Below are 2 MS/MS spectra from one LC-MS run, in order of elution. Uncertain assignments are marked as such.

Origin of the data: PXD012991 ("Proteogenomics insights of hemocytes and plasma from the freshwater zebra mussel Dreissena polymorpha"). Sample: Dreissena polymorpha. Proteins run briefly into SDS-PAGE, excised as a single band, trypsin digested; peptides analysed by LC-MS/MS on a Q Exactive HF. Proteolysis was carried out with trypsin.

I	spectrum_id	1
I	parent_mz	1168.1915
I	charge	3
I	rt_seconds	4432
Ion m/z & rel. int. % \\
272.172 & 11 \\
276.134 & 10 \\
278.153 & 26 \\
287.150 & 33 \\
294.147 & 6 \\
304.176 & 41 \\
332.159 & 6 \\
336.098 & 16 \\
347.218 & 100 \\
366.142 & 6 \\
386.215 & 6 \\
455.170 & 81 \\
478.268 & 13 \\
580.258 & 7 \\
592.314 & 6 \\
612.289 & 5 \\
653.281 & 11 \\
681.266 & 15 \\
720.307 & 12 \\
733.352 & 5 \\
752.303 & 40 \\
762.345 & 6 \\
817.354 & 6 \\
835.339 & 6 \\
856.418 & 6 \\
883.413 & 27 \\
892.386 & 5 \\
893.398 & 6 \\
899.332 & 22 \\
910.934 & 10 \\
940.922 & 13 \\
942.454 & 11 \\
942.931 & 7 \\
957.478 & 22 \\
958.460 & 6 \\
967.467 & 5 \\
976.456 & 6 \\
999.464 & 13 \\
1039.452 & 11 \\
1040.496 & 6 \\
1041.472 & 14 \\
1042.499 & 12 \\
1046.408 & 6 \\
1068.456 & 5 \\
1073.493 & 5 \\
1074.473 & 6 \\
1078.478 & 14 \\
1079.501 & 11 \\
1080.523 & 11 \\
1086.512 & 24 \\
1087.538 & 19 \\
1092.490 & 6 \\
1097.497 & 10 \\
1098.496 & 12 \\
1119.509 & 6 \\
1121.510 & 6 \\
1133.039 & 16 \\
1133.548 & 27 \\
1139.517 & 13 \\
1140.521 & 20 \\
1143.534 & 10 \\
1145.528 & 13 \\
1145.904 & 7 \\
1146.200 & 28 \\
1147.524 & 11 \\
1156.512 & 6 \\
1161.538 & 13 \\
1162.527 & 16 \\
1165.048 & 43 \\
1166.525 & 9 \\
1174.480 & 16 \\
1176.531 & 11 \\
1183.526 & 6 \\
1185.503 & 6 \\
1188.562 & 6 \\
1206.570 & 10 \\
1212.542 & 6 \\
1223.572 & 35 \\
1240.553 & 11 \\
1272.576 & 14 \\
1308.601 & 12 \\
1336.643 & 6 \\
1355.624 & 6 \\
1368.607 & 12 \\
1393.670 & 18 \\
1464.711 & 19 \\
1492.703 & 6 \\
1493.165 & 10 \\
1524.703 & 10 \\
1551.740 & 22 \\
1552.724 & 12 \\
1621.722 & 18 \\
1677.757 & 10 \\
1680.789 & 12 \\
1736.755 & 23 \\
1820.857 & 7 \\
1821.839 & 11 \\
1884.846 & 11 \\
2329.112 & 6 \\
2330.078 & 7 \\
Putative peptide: FRC(triox)PESMFQPSFLGM(ox)ESAGIHETTYNSIMK [90%]
Modifications: trioxidation on C3 and oxidation on M15
Observed mass: 3501.553 Da
Order not shown by the fragments: F1-R2, P4-E5, S6-M7, P10-F12, G14-M15, T24-Y25, S27-I28, M29-K30
Fragment matches: 278.153 (y2), 287.150 (b2-NH3), 304.176 (b2), 332.159 (PSF internal), 455.170 (b3), 478.268 (y4), 592.314 (y5), 612.289 (y10++), 681.266 (b5), 856.418 (y7), 899.332 (b7), 942.931 (y17++), 957.478 (y8), 967.467 (y18-CH4SO++), 999.464 (y18++), 1046.408 (b8), 1086.512 (y9), 1133.039 (y21-CH4SO++), 1133.548 (y21-CH4SO++ iso1), 1156.512 (y21-NH3++), 1162.527 (p-NH3+++), 1165.048 (y21++), 1174.480 (b9), 1223.572 (y10), 1336.643 (y11), 1393.670 (y12), 1464.711 (y13), 1524.703 (y27++), 1551.740 (y14), 1680.789 (y15), 1884.846 (y17), 2329.112 (y21)

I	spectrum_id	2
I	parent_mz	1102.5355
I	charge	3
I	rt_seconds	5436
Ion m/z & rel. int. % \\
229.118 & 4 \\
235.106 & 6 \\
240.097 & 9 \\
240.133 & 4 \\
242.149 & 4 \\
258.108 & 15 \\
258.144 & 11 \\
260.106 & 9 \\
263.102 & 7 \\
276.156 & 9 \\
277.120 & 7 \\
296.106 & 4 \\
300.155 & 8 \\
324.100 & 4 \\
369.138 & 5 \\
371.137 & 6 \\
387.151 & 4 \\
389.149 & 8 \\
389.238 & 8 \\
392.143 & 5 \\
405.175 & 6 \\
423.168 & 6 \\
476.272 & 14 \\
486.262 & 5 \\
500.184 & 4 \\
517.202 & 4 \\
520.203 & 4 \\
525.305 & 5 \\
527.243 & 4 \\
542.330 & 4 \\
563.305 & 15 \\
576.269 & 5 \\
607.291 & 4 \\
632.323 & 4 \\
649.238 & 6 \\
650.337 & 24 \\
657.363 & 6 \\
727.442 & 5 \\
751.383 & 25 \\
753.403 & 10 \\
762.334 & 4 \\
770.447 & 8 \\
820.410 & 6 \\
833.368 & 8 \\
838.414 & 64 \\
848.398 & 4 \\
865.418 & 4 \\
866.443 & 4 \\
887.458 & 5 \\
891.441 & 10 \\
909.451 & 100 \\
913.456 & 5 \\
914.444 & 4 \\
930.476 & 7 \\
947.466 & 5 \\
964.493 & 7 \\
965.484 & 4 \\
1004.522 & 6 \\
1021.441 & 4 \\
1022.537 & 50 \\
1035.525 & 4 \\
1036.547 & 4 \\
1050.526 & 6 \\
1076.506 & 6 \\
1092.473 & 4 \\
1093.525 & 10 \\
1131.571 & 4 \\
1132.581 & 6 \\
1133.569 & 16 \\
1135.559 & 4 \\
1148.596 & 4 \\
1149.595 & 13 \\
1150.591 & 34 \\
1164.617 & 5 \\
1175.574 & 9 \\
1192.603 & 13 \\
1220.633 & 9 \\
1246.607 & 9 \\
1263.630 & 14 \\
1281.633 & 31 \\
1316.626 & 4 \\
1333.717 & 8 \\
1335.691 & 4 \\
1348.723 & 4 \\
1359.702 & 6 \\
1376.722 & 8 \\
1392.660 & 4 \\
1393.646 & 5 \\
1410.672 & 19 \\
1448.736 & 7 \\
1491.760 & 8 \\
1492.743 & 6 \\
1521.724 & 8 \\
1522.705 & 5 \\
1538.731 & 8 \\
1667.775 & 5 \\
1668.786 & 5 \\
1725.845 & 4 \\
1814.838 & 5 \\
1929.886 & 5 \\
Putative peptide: DIKEK(carb)LC(cam)YVALDFEQEMQIASTSSSLEK [75%]; or DIK(carb)EKLC(cam)YVALDFEQEMQIASTSSSLEK [10%]
The site of the modification is ambiguous.
Observed mass: 3304.585 Da
Fragment matches (best match): 229.118 (b2), 235.106 (DF-CO internal), 240.097 (EQ-H2O internal), 242.149 (QI internal), 258.108 (EQ internal), 258.144 (y2-H2O), 260.106 (MQ internal), 263.102 (DF internal), 276.156 (y2), 277.120 (FE internal), 296.106 (C(cam)Y-CO internal), 300.155 (ALD internal), 324.100 (C(cam)Y internal), 369.138 (EQE-H2O internal), 371.137 (QEM-H2O internal), 387.151 (EQE internal), 389.149 (QEM internal), 389.238 (y3), 392.143 (DFE internal), 405.175 (FEQ internal), 423.168 (C(cam)YV internal), 476.272 (y4), 486.262 (b4), 520.203 (DFEQ internal), 542.330 (IKEK(carb) internal), 563.305 (y5), 632.323 (b10++), 650.337 (y6), 657.363 (b5), 751.383 (y7), 753.403 (b6-NH3), 770.447 (b6), 820.410 (y8-H2O), 838.414 (y8), 891.441 (y9-H2O), 909.451 (y9), 913.456 (b7-NH3), 930.476 (b7), 1004.522 (y10-H2O), 1022.537 (y10), 1076.506 (b8-NH3), 1093.525 (b8), 1132.581 (y11-H2O), 1133.569 (y11-NH3), 1150.591 (y11), 1175.574 (b9-NH3), 1192.603 (b9), 1246.607 (b10-NH3), 1263.630 (b10), 1281.633 (y12), 1316.626 (y23-NH3++), 1348.723 (a11), 1359.702 (b11-NH3), 1376.722 (b11), 1392.660 (y13-H2O), 1393.646 (y13-NH3), 1410.672 (y13), 1491.760 (b12), 1521.724 (y14-NH3), 1538.731 (y14), 1667.775 (y15), 1668.786 (y15 iso1), 1814.838 (y16), 1929.886 (y17)